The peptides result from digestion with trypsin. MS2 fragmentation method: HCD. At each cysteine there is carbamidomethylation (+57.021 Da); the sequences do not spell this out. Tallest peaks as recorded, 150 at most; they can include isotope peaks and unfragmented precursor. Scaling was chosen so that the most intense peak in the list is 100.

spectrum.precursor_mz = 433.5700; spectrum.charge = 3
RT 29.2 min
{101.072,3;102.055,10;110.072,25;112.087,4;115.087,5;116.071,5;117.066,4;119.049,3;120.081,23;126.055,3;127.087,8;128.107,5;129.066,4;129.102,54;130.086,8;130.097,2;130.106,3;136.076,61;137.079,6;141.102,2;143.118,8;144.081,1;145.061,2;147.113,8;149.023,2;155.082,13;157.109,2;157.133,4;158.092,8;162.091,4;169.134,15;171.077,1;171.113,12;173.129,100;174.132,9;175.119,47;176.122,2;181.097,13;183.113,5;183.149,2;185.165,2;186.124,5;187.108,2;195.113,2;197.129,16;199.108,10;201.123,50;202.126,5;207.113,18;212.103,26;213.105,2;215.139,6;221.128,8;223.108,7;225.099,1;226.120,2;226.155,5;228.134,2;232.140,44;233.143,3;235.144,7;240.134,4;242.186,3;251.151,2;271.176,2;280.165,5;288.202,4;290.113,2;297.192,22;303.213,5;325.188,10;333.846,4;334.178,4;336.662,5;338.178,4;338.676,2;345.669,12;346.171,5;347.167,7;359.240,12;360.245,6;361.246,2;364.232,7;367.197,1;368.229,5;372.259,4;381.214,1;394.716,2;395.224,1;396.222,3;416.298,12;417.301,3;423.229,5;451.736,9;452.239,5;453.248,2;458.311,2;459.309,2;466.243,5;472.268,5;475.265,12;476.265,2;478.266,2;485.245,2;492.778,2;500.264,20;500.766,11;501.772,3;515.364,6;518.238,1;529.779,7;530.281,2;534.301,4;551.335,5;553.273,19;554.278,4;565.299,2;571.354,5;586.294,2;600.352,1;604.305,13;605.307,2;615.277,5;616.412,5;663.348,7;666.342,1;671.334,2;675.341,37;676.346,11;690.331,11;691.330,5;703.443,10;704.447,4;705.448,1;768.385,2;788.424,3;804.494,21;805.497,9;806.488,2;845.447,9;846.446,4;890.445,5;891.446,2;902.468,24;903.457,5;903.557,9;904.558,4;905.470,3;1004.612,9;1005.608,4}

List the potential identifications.
SLVPGGIAEKDGR, 0.90

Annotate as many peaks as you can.
y1 +R 175.119, y2 +G 232.140, y3 +D 347.167, y4 +K 475.265, y5 +E 604.305, y6 +A 675.341, y6^2+ 338.178, y7 +I 788.424, y7^2+ 394.716, y8 +G 845.447, y8^2+ 423.229, y9 +G 902.468, y9^2+ 451.736, y10^2+ +P 500.264, y10^3+ 333.846, b2 +SL 201.123, y1-H2O 157.109, y1-NH3 158.092, y5-H2O 586.294, b2-H2O 183.113, a2 173.129, int. PGG 212.103, int. GGI 228.134, int. PGGI 325.188, int. PGGIA 396.222, Imm-E 102.055, Imm-R-NH3 112.087, a2 isotope 174.132, y1 isotope 176.122, b2 isotope 202.126, int. PGG isotope 213.105, y2 isotope 233.143, y10^3+ isotope 334.178, y6^2+ isotope 338.676, y9^2+ isotope 452.239, y4 isotope 476.265, y10^2+ isotope 500.766, y5 isotope 605.307, y6 isotope 676.346, y8 isotope 846.446